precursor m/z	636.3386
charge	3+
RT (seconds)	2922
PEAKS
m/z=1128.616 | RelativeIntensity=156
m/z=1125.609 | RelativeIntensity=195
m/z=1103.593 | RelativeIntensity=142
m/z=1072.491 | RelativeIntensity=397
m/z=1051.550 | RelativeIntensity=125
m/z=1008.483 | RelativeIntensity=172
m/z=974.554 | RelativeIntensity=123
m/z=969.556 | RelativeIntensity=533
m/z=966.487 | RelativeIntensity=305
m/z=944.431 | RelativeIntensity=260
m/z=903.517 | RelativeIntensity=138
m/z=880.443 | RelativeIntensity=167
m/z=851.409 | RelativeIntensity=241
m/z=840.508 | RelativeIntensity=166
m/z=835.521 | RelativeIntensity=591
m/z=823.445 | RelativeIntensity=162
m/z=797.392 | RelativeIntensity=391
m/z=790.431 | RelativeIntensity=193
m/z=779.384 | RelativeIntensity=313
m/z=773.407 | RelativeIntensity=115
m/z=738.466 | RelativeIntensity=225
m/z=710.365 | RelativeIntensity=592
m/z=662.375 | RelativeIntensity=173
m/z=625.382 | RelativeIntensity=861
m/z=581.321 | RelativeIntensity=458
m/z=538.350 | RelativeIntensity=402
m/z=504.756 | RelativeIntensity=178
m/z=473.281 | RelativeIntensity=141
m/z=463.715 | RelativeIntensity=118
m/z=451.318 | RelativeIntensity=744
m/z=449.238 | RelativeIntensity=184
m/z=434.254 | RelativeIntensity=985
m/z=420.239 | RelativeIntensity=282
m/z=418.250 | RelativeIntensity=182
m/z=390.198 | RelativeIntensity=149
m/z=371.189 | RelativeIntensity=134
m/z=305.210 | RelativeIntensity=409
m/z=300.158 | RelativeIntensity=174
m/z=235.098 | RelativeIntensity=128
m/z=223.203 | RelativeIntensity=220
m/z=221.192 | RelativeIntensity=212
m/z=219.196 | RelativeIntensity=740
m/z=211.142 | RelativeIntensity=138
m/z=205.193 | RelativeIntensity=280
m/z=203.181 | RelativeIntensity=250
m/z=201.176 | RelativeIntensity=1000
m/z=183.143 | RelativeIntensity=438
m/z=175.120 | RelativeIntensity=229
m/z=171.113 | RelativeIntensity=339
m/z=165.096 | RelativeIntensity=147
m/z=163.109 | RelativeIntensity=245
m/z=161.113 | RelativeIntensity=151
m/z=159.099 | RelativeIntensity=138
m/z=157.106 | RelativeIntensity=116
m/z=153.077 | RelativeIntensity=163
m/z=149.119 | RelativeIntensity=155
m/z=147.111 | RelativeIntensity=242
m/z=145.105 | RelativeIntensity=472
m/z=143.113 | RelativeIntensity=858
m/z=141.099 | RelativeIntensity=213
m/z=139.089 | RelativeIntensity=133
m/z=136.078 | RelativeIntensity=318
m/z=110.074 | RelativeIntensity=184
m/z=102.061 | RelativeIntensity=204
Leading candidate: (itraq8)-EFESM(ox)QPLSSK(itraq8) (confident)
Modifications: an iTRAQ 8-plex tag on the N-terminus, oxidation on M5 and an iTRAQ 8-plex tag on K11
Molecular formula: C69[13C]14H135N19[15N]2O27S
Precursor error: -1.4 ppm
Share of listed intensity explained: 35%
Bond coverage: 10 of 10
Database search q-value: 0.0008
Observed mass: 1905.994 Da
Annotated peaks: 434.254 is b(1) | 625.382 is y(3) | 451.318 is y(1) | 710.365 is b(3) | 835.521 is y(5) | 581.321 is b(2) | 305.210 is whole tag | 538.350 is y(2) | 1072.491 is b(6) | 797.392 is b(4) | 779.384 is b(4)-H2O | 944.431 is b(5) | 738.466 is y(4)

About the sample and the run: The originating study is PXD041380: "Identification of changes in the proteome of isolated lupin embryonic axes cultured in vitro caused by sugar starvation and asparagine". The study's record names Lupinus albus and Lupinus mutabilis. Proteins were subjected to digestion with trypsin. Which instrument? Q Exactive.